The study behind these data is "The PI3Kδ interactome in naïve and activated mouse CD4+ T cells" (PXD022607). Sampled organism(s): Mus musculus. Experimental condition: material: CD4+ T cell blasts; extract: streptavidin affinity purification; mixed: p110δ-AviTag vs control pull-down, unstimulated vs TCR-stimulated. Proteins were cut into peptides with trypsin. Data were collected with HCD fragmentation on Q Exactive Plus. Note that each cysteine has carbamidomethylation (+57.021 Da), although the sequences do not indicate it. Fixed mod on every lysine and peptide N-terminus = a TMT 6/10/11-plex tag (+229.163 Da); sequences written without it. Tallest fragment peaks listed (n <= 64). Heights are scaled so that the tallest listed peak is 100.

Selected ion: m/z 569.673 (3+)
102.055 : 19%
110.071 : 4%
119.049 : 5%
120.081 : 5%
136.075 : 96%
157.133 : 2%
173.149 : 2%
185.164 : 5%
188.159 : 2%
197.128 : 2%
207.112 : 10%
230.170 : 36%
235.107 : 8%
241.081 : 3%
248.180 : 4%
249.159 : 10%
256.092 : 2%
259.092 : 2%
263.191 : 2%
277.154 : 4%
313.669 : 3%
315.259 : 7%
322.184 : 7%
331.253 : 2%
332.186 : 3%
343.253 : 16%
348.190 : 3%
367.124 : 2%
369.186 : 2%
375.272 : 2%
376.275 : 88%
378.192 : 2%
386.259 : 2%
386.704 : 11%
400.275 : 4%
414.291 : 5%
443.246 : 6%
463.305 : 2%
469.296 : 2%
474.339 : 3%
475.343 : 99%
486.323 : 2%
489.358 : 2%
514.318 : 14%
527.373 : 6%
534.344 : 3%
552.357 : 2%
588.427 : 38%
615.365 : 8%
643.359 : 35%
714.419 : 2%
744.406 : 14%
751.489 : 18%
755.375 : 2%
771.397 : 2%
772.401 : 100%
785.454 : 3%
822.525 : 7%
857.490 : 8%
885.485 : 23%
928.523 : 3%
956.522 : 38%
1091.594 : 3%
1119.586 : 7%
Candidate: IGNEEIAYLVK, probability 99%
PTMs: only the fixed ones
Theoretical neutral mass: 1706.0020 Da
Intensity explained: 87%
Bonds covered: 10 of 10
Protein's organism: Mus musculus
Observed mass: 1705.997 Da
Fragment matches:
102.055 : 19% imm. E
110.071 : 4% ?
119.049 : 5% ?
120.081 : 5% ?
136.075 : 96% imm. Y
157.133 : 2% ?
173.149 : 2% ?
185.164 : 5% ?
188.159 : 2% ?
197.128 : 2% ?
207.112 : 10% internal AY-CO
230.170 : 36% intact tag
235.107 : 8% internal AY
241.081 : 3% internal EE-H2O
248.180 : 4% ?
249.159 : 10% internal YL-CO
256.092 : 2% ?
259.092 : 2% internal EE
263.191 : 2% ?
277.154 : 4% internal YL
313.669 : 3% ?
315.259 : 7% a1
322.184 : 7% ?
331.253 : 2% ?
332.186 : 3% ?
343.253 : 16% b1
348.190 : 3% internal IAY
367.124 : 2% ?
369.186 : 2% ?
375.272 : 2% ?
376.275 : 88% y1
378.192 : 2% ?
386.259 : 2% ?
386.704 : 11% ?
400.275 : 4% b2
414.291 : 5% ?
443.246 : 6% ?
463.305 : 2% ?
469.296 : 2% ?
474.339 : 3% ?
475.343 : 99% y2
486.323 : 2% a3
489.358 : 2% ?
514.318 : 14% b3
527.373 : 6% ?
534.344 : 3% ?
552.357 : 2% ?
588.427 : 38% y3
615.365 : 8% a4
643.359 : 35% b4
714.419 : 2% ?
744.406 : 14% a5
751.489 : 18% y4
755.375 : 2% b5-NH3
771.397 : 2% ?
772.401 : 100% b5
785.454 : 3% ?
822.525 : 7% y5
857.490 : 8% a6
885.485 : 23% b6
928.523 : 3% a7
956.522 : 38% b7
1091.594 : 3% a8
1119.586 : 7% b8